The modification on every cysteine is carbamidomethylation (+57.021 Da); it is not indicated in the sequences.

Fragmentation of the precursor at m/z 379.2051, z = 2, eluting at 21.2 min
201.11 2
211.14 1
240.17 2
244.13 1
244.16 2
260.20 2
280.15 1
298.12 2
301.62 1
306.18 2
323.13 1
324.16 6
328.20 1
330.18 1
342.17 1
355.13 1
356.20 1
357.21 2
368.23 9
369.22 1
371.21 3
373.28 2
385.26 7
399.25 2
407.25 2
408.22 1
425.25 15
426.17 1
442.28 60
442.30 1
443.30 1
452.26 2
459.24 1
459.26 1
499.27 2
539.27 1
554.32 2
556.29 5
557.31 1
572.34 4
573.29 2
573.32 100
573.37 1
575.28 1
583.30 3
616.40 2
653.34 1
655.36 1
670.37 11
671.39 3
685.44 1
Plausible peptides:
  SPMGPIR (99%)
PTMs: none; Calculated monoisotopic mass: 756.3952 Da; Precursor mass error: +0.5 ppm; Intensity explained: 76%; Cleavages seen: 5 of 6; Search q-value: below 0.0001; Precursor neutral mass: 756.396 Da; Order taken from the database: P5-I6
Peak identities:
  385.26 y3
  442.28 y4
  573.32 y5
  670.37 y6
  583.30 b6
  368.23 y3-NH3
  425.25 y4-NH3
  556.29 y5-NH3
  653.34 y6-NH3
  298.12 b3-H2O
  211.14 PI internal

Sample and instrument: The sample was prepared from Caulobacter vibrioides NA1000. Conditions of this sample: strain: NA1000; material: whole cells. The protein sample was treated with trypsin for digestion. The mass spectrometer used for acquisition was timsTOF Pro.